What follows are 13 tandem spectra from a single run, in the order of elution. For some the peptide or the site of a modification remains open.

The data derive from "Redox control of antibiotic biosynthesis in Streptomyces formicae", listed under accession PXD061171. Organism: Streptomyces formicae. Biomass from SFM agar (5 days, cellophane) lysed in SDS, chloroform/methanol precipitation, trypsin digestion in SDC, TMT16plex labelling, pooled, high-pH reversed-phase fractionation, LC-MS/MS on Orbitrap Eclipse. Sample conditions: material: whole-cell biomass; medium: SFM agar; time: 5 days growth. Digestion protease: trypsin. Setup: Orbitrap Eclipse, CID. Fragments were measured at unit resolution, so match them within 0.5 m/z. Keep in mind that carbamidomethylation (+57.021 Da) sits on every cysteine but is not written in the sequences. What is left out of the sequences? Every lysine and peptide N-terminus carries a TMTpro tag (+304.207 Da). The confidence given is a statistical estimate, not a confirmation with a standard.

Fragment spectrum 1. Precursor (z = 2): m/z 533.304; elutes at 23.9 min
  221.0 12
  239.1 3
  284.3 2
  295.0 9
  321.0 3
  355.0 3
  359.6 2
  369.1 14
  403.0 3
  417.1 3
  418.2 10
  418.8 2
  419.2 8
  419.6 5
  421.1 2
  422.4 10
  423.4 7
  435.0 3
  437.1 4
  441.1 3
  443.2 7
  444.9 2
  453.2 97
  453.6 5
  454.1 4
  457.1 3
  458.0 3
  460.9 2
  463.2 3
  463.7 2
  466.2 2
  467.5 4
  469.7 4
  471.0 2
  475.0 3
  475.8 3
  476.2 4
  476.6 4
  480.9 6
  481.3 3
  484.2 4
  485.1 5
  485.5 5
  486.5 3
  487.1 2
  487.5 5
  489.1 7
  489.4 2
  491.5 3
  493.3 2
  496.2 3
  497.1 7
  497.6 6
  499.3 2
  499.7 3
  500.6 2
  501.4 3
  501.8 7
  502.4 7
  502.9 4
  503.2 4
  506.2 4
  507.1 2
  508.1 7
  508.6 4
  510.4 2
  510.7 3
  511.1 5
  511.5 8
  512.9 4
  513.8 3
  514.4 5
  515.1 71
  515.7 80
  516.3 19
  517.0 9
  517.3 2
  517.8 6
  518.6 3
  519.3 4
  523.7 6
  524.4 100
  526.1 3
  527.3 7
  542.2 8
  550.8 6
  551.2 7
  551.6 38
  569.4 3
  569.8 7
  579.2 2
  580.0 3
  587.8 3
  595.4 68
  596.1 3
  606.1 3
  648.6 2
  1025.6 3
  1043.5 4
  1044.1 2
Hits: none found

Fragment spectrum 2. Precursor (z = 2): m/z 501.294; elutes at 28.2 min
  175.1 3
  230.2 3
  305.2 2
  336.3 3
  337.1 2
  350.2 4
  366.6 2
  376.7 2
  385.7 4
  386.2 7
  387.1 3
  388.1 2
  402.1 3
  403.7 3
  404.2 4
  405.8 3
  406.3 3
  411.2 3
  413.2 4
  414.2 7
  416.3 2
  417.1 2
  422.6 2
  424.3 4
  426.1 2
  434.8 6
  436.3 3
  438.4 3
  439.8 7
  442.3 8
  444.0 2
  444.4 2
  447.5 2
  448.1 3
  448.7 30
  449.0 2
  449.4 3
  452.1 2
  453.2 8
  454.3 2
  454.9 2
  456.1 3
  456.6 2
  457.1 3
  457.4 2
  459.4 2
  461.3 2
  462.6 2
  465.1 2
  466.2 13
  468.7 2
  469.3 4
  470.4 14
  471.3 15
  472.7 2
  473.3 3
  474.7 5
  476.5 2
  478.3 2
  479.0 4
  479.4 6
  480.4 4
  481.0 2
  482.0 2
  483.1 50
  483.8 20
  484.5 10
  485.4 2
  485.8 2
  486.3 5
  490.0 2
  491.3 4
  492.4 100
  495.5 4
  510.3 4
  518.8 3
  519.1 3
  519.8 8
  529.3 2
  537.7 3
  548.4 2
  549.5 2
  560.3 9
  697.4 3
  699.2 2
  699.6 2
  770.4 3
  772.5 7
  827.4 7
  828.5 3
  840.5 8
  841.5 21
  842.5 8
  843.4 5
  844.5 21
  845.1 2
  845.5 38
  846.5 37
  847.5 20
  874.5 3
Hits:
1. HSGLAGR	0.60
2. none of these	0.40
Matched peaks:
- 175.1: y1 +R
- 416.3: y4 +LAG
- 473.3: y5 +G
- 560.3: y6 +S
- 442.3: b1 +H
- 529.3: b2 +S
- 770.4: b5 +GLA
- 827.4: b6 +G
- 492.4: p-H2O^2
- 828.5: b6 13C

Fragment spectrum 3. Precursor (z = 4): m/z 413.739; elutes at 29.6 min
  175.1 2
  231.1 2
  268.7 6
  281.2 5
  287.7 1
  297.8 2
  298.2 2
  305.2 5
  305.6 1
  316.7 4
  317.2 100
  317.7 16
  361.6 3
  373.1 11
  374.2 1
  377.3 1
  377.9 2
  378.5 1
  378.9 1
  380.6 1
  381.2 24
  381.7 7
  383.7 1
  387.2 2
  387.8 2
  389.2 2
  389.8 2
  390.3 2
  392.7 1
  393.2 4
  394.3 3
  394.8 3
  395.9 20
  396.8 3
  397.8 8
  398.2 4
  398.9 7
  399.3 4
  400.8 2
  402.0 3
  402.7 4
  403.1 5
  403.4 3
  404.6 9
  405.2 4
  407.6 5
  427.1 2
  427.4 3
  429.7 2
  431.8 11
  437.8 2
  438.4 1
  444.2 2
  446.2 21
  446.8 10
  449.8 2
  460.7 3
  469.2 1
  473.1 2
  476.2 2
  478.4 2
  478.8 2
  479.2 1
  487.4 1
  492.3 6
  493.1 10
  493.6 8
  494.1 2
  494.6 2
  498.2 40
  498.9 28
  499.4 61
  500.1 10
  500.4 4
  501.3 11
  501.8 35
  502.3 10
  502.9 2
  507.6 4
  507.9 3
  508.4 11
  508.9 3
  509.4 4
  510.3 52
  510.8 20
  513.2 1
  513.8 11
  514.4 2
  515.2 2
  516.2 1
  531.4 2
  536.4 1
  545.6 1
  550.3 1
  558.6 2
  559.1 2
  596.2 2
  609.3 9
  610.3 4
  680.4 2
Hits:
1. RGDQPPAPRPTR	0.85
2. none of these	0.15
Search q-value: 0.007 | Protein's organism: Streptomyces formicae
Matched peaks:
- 446.2: y8^2
- 510.3: y9^2 +Q
- 317.2: b3^2 +RGD
- 381.2: b4^2 +Q
- 513.8: b7^2 +PPA
- 493.6: b11^3
- 609.3: y5-NH3
- 373.1: y3 or y10-H2O^3
- 501.3: b2-NH3 or y9-H2O^2
- 610.3: y5-NH3 13C

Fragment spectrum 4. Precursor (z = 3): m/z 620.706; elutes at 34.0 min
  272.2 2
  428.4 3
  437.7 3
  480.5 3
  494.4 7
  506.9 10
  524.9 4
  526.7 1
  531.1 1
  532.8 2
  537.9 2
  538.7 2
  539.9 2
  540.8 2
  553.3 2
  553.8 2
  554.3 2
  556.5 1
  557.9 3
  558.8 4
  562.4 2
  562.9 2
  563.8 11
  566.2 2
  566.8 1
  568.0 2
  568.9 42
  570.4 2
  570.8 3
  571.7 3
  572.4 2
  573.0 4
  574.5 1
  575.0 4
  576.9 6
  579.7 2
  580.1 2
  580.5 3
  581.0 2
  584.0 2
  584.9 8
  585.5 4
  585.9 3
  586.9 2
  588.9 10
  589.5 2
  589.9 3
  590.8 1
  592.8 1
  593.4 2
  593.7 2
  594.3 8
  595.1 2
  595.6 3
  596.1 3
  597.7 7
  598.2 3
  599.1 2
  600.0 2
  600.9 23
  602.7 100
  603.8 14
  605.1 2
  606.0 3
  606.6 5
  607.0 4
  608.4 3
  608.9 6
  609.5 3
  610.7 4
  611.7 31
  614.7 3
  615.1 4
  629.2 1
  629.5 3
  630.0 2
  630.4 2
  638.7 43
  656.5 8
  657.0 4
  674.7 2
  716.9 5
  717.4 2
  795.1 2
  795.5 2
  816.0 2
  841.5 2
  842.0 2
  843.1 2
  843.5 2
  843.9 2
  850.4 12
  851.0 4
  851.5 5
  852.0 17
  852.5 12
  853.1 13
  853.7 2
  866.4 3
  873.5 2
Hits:
1. KHISGTAERPR	0.60
2. none of these	0.40
Matched peaks:
- 873.5: y8

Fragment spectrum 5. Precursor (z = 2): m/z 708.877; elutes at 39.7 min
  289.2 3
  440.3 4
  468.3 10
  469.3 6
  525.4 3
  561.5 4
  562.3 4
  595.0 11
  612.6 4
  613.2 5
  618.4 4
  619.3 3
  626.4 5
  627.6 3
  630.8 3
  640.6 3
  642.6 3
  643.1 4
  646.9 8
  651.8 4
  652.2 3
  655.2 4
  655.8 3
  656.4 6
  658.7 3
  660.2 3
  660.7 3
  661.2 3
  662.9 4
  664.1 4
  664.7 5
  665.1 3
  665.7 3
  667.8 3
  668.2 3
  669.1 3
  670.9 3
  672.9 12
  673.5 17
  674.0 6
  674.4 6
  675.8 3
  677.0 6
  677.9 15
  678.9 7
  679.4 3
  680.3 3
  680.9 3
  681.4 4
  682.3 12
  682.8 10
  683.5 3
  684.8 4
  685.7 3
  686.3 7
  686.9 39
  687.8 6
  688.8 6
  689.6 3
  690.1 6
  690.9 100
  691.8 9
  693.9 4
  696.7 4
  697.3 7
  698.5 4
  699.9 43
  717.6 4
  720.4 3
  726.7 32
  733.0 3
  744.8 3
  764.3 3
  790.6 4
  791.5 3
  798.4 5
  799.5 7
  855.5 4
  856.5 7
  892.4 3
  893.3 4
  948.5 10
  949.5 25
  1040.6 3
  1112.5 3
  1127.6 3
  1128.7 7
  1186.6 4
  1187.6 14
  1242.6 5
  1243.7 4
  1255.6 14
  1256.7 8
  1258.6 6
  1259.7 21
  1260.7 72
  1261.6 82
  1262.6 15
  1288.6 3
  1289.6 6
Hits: unassigned

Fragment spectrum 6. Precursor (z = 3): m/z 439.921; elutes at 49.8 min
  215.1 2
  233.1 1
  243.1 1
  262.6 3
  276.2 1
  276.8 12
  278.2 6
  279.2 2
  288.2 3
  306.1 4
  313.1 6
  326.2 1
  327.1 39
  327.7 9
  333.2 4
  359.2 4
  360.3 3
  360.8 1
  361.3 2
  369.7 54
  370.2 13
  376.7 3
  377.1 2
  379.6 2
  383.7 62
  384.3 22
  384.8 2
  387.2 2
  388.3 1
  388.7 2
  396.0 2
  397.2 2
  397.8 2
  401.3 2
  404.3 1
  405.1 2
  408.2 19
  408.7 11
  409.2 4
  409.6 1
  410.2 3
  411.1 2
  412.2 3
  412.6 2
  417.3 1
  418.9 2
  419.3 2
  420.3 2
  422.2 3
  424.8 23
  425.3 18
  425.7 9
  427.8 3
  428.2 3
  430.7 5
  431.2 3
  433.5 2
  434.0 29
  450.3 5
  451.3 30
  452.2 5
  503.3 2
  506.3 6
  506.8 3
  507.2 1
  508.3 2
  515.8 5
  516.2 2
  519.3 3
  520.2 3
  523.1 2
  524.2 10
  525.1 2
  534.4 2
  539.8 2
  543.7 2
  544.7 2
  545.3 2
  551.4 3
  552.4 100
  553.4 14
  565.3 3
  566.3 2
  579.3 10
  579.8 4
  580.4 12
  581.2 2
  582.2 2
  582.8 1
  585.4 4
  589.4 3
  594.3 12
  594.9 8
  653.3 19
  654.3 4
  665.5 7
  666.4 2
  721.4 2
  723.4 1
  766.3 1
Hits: not identified

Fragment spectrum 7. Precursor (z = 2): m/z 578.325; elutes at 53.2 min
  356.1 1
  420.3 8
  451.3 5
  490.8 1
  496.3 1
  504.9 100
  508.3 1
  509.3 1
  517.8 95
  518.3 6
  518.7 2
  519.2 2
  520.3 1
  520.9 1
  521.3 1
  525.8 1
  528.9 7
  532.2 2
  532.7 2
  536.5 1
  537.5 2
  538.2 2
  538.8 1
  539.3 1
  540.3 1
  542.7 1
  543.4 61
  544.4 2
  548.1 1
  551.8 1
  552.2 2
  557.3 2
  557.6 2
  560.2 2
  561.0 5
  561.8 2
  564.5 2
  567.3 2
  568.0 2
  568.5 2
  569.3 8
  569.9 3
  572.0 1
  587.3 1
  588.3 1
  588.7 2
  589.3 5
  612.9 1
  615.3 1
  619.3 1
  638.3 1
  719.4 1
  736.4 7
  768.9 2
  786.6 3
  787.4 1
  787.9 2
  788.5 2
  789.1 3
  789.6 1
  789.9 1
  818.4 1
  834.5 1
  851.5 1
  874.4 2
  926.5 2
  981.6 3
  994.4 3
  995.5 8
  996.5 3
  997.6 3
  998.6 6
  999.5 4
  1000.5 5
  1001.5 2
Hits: no peptide assigned

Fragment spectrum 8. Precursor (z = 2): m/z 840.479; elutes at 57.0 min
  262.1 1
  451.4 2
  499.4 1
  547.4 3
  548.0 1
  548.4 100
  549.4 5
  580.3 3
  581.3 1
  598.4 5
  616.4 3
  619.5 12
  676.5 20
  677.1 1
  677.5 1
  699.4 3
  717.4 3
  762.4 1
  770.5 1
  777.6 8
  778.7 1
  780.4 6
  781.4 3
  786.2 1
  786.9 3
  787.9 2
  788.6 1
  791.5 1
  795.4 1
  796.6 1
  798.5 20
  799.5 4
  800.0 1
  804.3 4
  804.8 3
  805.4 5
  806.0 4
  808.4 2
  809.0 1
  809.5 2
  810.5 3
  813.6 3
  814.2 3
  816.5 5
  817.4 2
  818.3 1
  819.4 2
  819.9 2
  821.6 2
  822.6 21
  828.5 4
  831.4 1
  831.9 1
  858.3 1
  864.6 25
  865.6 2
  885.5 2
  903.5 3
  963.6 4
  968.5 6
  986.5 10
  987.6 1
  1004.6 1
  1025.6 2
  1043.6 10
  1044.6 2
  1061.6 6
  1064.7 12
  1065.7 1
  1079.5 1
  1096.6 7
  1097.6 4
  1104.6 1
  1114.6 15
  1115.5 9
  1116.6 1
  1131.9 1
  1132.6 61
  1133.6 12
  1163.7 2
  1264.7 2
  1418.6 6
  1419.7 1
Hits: no confident match

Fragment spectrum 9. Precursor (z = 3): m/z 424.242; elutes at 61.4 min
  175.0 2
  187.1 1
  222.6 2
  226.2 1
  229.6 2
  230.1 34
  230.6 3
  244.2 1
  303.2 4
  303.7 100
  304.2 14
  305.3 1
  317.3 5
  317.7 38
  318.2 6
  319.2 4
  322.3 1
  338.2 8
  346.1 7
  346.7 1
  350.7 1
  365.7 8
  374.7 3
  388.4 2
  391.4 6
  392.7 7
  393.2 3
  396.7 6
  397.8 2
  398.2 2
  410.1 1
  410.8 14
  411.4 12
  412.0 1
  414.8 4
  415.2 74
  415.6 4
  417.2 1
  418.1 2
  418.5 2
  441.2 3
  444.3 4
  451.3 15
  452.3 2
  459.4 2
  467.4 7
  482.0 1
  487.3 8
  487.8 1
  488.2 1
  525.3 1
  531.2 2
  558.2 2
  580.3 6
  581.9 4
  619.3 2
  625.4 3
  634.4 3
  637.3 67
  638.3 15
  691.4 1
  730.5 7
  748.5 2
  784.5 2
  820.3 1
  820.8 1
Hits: no confident match

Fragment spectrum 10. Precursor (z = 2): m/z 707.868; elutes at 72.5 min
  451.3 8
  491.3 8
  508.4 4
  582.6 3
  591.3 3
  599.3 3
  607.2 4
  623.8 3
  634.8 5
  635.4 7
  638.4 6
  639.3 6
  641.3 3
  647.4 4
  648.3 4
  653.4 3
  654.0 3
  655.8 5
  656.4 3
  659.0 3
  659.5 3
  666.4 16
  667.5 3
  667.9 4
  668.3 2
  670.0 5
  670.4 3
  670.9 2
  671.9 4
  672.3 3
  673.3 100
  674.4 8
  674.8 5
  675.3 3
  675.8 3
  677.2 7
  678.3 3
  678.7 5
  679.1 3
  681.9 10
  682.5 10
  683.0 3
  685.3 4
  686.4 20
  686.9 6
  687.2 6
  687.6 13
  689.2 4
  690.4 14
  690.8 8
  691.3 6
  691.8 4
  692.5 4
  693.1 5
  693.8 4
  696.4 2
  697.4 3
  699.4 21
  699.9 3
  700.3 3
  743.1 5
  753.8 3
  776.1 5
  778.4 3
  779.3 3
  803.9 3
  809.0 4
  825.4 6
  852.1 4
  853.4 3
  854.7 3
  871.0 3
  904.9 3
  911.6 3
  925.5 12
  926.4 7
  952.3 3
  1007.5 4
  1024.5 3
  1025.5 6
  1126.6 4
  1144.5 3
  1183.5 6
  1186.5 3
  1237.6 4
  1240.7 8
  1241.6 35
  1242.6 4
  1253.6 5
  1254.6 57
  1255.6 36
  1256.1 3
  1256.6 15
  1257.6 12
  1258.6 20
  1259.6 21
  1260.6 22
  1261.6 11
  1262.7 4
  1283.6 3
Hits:
1. GEFWTVTDR	0.50
2. none of these	0.50
Matched peaks:
- 591.3: y5
- 491.3: b2 +GE
- 638.4: b3 +F
- 925.5: b5 +WT
- 1024.5: b6 +V
- 1240.7: b8 +TD
- 926.4: b5 13C

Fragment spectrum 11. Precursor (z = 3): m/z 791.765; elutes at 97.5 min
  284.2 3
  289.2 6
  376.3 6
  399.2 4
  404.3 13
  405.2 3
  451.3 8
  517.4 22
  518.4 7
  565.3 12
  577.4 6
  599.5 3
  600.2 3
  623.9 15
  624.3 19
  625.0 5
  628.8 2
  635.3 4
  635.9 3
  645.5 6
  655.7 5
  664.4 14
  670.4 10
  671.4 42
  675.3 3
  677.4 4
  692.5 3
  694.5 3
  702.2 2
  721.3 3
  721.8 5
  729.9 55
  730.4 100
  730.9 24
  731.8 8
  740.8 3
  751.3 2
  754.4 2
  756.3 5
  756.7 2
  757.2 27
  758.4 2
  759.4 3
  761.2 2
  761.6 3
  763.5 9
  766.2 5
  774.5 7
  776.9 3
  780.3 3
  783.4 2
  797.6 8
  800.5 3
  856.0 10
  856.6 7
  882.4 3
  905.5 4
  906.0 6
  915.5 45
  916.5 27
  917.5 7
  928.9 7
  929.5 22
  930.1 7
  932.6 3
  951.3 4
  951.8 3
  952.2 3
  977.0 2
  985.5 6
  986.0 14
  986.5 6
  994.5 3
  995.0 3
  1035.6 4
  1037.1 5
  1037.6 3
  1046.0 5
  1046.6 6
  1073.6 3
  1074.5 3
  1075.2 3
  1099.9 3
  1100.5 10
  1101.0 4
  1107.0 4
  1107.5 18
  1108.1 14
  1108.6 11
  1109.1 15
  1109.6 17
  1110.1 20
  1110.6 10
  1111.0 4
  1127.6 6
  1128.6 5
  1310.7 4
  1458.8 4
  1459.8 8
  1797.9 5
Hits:
1. VLPGEDPDAAAVLEDVFRR	0.85
2. none of these	0.15
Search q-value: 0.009
Matched peaks:
- 577.4: y4
- 692.5: y5 +D
- 624.3: y11^2
- 1458.8: y13 +PD
- 729.9: y13^2
- 986.0: y18^2
- 404.3: b1 +V
- 517.4: b2 +L
- 800.5: b5 +PGE
- 915.5: b6 +D
- 1127.6: b8 +PD
- 635.3: b10^2 +AA
- 776.9: b13^2 +AVL
- 1100.5: b18^2
- 675.3: y5-NH3
- 1109.6: b8-H2O
- 376.3: a1
- 671.4: b4 or b11^2
- 405.2: b1 13C
- 518.4: b2 13C
- 916.5: b6 13C
- 1128.6: b8 13C

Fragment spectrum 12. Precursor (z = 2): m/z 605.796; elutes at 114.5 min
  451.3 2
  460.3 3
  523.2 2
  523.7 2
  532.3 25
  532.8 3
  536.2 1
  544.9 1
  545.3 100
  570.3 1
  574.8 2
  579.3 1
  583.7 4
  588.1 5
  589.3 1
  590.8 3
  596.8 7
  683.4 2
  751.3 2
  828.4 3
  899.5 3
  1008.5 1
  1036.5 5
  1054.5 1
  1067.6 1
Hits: unidentified

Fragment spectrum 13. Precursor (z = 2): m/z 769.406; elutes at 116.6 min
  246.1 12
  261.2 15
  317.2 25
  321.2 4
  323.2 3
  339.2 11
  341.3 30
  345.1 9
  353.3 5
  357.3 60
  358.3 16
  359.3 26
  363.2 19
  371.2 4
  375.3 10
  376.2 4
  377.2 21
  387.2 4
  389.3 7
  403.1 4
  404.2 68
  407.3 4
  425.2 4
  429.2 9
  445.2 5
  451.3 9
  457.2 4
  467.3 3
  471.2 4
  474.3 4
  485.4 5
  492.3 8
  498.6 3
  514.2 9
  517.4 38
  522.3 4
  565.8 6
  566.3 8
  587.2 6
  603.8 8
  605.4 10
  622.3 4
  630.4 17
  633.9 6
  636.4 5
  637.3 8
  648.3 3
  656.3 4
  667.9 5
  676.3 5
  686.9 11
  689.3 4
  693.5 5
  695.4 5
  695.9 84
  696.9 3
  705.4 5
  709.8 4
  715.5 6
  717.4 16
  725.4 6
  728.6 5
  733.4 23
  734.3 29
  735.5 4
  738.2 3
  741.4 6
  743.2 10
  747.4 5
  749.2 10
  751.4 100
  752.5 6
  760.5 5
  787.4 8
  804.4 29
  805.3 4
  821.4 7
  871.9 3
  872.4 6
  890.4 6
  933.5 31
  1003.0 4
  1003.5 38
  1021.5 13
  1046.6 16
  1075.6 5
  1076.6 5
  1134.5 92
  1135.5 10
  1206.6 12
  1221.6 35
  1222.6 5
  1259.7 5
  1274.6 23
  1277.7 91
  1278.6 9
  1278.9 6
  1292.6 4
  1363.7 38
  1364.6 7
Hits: none found